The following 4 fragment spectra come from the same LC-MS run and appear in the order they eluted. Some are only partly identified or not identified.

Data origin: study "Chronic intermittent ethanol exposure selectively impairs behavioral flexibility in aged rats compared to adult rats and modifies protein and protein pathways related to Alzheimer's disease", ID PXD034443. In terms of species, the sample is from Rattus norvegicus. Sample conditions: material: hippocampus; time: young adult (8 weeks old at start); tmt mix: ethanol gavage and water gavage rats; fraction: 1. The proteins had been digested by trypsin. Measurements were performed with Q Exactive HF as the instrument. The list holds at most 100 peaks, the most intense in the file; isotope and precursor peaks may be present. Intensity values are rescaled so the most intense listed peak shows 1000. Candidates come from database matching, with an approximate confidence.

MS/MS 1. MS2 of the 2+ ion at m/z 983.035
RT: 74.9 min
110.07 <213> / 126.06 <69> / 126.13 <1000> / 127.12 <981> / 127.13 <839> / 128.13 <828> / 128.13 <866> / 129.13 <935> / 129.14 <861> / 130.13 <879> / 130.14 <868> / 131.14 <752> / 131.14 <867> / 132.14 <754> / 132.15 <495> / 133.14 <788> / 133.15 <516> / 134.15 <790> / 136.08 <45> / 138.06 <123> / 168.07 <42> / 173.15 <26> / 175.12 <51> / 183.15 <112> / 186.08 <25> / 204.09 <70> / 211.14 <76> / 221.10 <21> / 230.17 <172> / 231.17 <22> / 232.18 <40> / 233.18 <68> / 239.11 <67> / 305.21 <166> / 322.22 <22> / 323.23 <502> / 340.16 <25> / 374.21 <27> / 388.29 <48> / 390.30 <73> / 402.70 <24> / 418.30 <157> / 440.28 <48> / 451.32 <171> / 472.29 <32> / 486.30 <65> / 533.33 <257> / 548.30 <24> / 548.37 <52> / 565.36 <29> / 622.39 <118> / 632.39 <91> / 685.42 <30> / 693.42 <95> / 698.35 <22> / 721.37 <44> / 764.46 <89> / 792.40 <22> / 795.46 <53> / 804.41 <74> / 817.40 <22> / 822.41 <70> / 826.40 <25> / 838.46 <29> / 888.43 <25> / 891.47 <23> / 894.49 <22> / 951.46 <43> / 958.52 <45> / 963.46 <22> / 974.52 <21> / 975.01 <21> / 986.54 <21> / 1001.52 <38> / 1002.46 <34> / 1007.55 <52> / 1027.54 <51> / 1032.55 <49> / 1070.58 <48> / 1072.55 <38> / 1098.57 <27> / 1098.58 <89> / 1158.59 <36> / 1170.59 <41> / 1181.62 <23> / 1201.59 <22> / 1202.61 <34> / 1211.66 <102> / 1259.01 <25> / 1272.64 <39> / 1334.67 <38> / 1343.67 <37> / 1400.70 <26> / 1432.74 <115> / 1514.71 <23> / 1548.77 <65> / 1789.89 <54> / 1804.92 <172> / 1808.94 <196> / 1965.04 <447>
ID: (+304.21)-IN(+0.98)VYYNEAAGNK(+304.21)
P(correct): 0.99
Could also be: none found
Molecular formula: C76[13C]14H139N17[15N]4O27 | Bonds covered: 11 of 11 | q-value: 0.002 | Observed mass: 1964.055 Da
Explained peaks: 451.32 y1 +K(+304.21), 565.36 y2 +N, 622.39 y3 +G, 693.42 y4 +A, 764.46 y5 +A, 1007.55 y7 +NE, 1170.59 y8 +Y, 1432.74 y10 +VY, 418.30 b1 +(+304.21)-I, 533.33 b2 +N(+0.98), 632.39 b3 +V, 795.46 b4 +Y, 958.52 b5 +Y, 1072.55 b6 +N, 1201.59 b7 +E, 1272.64 b8 +A, 1343.67 b9 +A, 1400.70 b10 +G, 1514.71 b11 +N, 390.30 a1, 974.52 p-NH3++, 1965.04 p, 136.08 immonium Y, 305.21 intact tag, 126.13 tag reporter, 127.12 tag reporter, 127.13 tag reporter, 128.13 tag reporter, 128.13 tag reporter, 129.13 tag reporter, 129.14 tag reporter, 130.13 tag reporter, 130.14 tag reporter, 131.14 tag reporter, 131.14 tag reporter, 132.14 tag reporter, 132.15 tag reporter, 133.14 tag reporter, 133.15 tag reporter, 134.15 tag reporter

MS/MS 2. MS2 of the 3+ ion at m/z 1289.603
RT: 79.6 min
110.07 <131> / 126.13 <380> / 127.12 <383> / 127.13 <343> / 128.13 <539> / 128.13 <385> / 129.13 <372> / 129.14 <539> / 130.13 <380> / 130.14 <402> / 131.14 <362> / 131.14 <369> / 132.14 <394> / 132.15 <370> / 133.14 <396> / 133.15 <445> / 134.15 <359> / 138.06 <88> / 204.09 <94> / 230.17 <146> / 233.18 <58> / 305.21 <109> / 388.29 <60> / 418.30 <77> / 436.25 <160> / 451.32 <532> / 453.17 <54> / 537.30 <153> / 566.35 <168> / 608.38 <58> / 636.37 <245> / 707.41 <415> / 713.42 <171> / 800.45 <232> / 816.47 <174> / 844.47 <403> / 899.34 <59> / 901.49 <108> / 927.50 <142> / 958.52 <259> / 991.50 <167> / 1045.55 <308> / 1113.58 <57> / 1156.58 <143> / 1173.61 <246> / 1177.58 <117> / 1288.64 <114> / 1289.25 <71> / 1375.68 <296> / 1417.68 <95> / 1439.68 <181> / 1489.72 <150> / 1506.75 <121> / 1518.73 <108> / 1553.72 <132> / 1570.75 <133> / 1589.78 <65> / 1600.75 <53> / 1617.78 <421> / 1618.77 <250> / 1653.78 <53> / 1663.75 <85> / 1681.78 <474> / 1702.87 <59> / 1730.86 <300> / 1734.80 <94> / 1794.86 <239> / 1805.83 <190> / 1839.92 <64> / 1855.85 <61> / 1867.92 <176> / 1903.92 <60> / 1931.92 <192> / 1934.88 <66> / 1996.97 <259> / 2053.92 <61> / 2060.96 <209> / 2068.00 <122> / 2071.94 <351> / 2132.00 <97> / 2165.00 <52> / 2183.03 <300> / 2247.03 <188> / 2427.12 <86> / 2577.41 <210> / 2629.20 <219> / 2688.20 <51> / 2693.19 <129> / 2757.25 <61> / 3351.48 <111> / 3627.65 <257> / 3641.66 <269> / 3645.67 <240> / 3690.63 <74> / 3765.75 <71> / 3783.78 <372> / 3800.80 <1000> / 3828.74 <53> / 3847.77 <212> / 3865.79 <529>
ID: (+304.21)-MTVAHM(+15.99)WFDNQIHEADTTEDQSGTSFDK(+304.21) at M+1
P(correct): 0.99
Could also be: none found
Molecular formula: C154[13C]14H251N39[15N]4O57S2 | Bonds covered: 25 of 27 | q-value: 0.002 | From protein: Sodium/potassium-transporting ATPase subunit alpha-3 (Atp1a3, P06687) | Observed mass: 3865.787 Da (M+1 peak)
Explained peaks: 451.32 y1 +K(+304.21), 566.35 y2 +D, 713.42 y3 +F, 800.45 y4 +S, 901.49 y5 +T, 958.52 y6 +G, 1045.55 y7 +S, 1173.61 y8 +Q, 1417.68 y10 +ED, 1518.73 y11 +T, 1734.80 y13 +DT, 1805.83 y14 +A, 1934.88 y15 +E, 2071.94 y16 +H, 2427.12 y19 +NQI, 436.25 b1 +(+304.21)-M, 537.30 b2 +T, 636.37 b3 +V, 707.41 b4 +A, 844.47 b5 +H, 991.50 b6 +M(+15.99), 1177.58 b7 +W, 1439.68 b9 +FD, 1553.72 b10 +N, 1681.78 b11 +Q, 1794.86 b12 +I, 1931.92 b13 +H, 2060.96 b14 +E, 2132.00 b15 +A, 2247.03 b16 +D, 2693.19 b20, 1156.58 y8-NH3, 2053.92 y16-H2O, 927.50 b6-CH4SO, 1113.58 b7-CH4SO, 1375.68 b9-CH4SO, 1489.72 b10-CH4SO, 1617.78 b11-CH4SO, 1730.86 b12-CH4SO, 1867.92 b13-CH4SO, 1996.97 b14-CH4SO, 2068.00 b15-CH4SO, 2183.03 b16-CH4SO, 2629.20 b20-CH4SO, 2757.25 b21-CH4SO, 3351.48 b27-CH4SO, 608.38 a3, 816.47 a5, 1653.78 a11, 1903.92 a13, 3865.79 p, 453.17 internal HEAD, 110.07 immonium H, 305.21 intact tag, 126.13 tag reporter, 127.12 tag reporter, 127.13 tag reporter, 128.13 tag reporter, 128.13 tag reporter, 129.13 tag reporter, 129.14 tag reporter, 130.13 tag reporter, 130.14 tag reporter, 131.14 tag reporter, 131.14 tag reporter, 132.14 tag reporter, 132.15 tag reporter, 133.14 tag reporter, 133.15 tag reporter, 134.15 tag reporter, 1618.77 b11-CH4SO M+1

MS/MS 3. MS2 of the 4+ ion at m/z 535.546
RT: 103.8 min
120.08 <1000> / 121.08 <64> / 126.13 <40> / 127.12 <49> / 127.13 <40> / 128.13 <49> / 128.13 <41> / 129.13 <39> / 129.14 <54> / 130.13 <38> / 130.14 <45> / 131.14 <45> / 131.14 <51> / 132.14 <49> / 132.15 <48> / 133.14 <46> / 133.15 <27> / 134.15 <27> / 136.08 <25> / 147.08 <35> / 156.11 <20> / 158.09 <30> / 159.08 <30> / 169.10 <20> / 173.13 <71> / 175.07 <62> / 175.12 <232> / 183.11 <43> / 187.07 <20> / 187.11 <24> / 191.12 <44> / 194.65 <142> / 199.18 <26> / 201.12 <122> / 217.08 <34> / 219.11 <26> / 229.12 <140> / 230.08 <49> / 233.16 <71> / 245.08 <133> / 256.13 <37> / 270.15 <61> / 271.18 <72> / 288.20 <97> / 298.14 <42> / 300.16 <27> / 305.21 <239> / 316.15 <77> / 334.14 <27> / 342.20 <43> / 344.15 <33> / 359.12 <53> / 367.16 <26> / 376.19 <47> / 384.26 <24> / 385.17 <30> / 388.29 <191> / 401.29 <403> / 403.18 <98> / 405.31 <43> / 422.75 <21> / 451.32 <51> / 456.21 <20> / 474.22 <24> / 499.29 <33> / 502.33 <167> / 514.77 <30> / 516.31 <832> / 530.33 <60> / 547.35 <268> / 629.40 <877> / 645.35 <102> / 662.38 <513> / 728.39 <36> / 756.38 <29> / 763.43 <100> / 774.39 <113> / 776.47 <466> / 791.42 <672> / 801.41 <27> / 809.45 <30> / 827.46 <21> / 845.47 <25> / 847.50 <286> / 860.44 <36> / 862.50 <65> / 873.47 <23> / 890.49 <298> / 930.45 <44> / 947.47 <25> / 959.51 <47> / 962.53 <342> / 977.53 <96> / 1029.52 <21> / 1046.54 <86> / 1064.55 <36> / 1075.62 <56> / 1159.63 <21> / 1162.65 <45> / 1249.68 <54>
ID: (+304.21)-KNDEVSSLDAFLDLIR
P(correct): 0.60
Could also be: K(+304.21)NDEVSSLDAFLDLIR (prob. 0.40)
Observed mass: 2138.155 Da
Explained peaks for the first candidate: 175.12 y1 +R, 288.20 y2 +I, 401.29 y3 +L, 516.31 y4 +D, 629.40 y5 +L, 776.47 y6 +F, 847.50 y7 +A, 962.53 y8 +D, 1075.62 y9 +L, 1162.65 y10 +S, 1249.68 y11 +S, 547.35 b2 +(+304.21)-KN, 662.38 b3 +D, 791.42 b4 +E, 890.49 b5 +V, 977.53 b6 +S, 1064.55 b7 +S, 158.09 y1-NH3, 271.18 y2-NH3, 384.26 y3-NH3, 499.29 y4-NH3, 530.33 b2-NH3, 645.35 b3-NH3, 774.39 b4-NH3, 873.47 b5-NH3, 959.51 b6-H2O, 1046.54 b7-H2O, 1159.63 b8-H2O, 405.31 a1, 763.43 a4, 862.50 a5, 147.08 internal SS-CO, 159.08 internal DA-CO, 169.10 internal VS-H2O, 173.13 internal SL-CO, 175.07 internal SS, 183.11 internal SL-H2O, 187.07 internal DA, 187.11 internal VS, 191.12 internal AF-CO, 201.12 internal SL, 217.08 internal DE-CO, 219.11 internal AF, 229.12 internal EV, 230.08 internal ND, 245.08 internal DE, 298.14 internal EVS-H2O, 300.16 internal LDA, 316.15 internal EVS, 334.14 internal DAF, 342.20 internal LDL, 344.15 internal DEV, 359.12 internal NDE, 376.19 internal FLD, 403.18 internal EVSS, 120.08 immonium F, 305.21 intact tag, 126.13 tag reporter, 127.12 tag reporter, 127.13 tag reporter, 128.13 tag reporter, 128.13 tag reporter, 129.13 tag reporter, 129.14 tag reporter, 130.13 tag reporter, 130.14 tag reporter, 131.14 tag reporter, 131.14 tag reporter, 132.14 tag reporter, 132.15 tag reporter, 133.14 tag reporter, 133.15 tag reporter, 134.15 tag reporter, 121.08 immonium F M+1

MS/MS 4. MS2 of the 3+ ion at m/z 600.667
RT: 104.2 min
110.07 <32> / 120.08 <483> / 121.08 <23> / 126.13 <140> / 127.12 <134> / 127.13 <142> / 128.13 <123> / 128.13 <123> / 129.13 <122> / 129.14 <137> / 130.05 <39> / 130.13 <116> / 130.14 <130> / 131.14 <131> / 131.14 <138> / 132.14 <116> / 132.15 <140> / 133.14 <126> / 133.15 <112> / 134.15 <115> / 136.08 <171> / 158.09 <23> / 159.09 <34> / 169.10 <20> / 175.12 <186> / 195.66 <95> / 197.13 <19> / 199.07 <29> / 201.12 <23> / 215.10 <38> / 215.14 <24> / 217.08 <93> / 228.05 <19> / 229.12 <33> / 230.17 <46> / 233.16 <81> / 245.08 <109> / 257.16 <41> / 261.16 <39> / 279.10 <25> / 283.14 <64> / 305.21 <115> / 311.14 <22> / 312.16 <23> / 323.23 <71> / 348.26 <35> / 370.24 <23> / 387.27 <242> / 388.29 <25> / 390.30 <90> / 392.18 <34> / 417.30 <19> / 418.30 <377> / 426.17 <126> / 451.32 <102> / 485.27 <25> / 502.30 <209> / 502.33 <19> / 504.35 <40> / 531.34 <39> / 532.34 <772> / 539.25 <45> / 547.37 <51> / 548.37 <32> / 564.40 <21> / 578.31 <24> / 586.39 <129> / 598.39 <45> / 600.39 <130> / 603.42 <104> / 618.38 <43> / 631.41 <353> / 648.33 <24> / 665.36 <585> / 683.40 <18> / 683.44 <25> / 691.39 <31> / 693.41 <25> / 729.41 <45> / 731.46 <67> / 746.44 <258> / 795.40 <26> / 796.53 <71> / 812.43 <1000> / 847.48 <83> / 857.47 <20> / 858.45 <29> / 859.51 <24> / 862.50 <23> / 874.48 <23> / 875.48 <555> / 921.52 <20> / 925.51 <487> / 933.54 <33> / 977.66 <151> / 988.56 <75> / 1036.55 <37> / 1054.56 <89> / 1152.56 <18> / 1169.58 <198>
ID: (+304.21)-INVN(+0.98)EIFYDLVR
P(correct): 0.99
Could also be: none found
Molecular formula: C77[13C]7H131N17[15N]2O24 | Bonds covered: 10 of 11 | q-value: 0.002 | Observed mass: 1798.979 Da
Explained peaks: 175.12 y1 +R, 387.27 y3 +LV, 502.30 y4 +D, 665.36 y5 +Y, 812.43 y6 +F, 925.51 y7 +I, 1054.56 y8 +E, 1169.58 y9 +N(+0.98), 418.30 b1 +(+304.21)-I, 532.34 b2 +N, 631.41 b3 +V, 746.44 b4 +N(+0.98), 875.48 b5 +E, 988.56 b6 +I, 158.09 y1-NH3, 257.16 y2-NH3, 370.24 y3-NH3, 485.27 y4-NH3, 648.33 y5-NH3, 795.40 y6-NH3, 1036.55 y8-H2O, 1152.56 y9-NH3, 729.41 b4-NH3, 857.47 b5-H2O, 858.45 b5-NH3, 390.30 a1, 504.35 a2, 603.42 a3, 847.48 a5, 201.12 internal DL-CO, 215.10 internal VN(+0.98), 217.08 internal N(+0.98)E-CO, 229.12 internal DL, 233.16 internal IF-CO, 245.08 internal N(+0.98)E, 261.16 internal IF, 279.10 internal YD, 283.14 internal FY-CO, 311.14 internal FY, 392.18 internal YDL, 426.17 internal FYD, 539.25 internal IFYD, 120.08 immonium F, 136.08 immonium Y, 305.21 intact tag, 126.13 tag reporter, 127.12 tag reporter, 127.13 tag reporter, 128.13 tag reporter, 128.13 tag reporter, 129.13 tag reporter, 129.14 tag reporter, 130.13 tag reporter, 130.14 tag reporter, 131.14 tag reporter, 131.14 tag reporter, 132.14 tag reporter, 132.15 tag reporter, 133.14 tag reporter, 133.15 tag reporter, 134.15 tag reporter, 121.08 immonium F M+1